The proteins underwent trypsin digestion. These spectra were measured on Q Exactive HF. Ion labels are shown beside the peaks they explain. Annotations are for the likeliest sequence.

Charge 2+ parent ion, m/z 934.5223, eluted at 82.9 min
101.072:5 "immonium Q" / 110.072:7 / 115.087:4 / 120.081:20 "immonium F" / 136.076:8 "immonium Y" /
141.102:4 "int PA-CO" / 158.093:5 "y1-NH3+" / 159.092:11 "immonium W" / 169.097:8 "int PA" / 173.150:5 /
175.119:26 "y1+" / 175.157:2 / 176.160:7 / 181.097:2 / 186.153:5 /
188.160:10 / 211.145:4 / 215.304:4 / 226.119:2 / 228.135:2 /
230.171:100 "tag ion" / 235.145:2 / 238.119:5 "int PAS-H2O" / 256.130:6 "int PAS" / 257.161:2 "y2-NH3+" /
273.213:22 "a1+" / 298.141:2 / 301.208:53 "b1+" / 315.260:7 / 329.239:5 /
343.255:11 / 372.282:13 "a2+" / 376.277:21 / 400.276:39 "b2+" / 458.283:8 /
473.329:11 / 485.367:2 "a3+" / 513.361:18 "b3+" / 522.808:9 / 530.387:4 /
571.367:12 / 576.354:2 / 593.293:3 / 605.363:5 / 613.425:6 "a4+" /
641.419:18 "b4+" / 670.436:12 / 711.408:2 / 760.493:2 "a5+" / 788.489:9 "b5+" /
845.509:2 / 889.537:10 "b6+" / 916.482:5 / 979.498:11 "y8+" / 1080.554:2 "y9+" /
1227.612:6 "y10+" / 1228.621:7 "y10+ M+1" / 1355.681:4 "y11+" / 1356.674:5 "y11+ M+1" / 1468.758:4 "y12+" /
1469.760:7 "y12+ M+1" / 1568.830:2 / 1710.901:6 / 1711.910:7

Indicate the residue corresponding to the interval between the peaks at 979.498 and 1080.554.
It works out to 101.056, which fits threonine (T) (residue mass 101.048).

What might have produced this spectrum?
[+229.1629]-AVLQFTPASWTYVR
Est. probability: 0.99

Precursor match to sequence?
Since the calculated m/z is 934.5170, the error works out to +5.6 ppm.

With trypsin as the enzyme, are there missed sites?
No missed sites.

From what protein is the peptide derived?
Phosphatidylserine synthase 1 (Ptdss1, Q99LH2), residues 263 to 276; number of other genes with the same peptide: 1.

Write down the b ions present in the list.
b1, b2, b3, b4, b5 and b6.